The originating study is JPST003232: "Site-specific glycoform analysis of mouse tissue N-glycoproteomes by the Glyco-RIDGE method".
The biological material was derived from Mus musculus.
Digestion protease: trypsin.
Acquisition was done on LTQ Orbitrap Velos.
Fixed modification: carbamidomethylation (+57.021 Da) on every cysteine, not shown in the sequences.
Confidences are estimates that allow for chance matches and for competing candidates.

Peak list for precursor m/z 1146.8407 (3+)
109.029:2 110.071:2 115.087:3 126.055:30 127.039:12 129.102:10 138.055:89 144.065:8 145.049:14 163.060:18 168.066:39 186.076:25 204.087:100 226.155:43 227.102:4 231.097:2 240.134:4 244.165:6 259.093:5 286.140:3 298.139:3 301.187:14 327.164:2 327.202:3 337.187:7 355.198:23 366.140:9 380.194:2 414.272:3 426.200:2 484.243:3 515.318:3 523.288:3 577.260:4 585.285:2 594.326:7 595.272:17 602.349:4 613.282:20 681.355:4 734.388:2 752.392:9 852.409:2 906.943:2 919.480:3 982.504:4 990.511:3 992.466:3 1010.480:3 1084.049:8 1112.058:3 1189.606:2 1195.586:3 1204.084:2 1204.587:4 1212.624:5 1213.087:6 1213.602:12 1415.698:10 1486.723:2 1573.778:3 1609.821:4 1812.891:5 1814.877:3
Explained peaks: none
Peptide: unassigned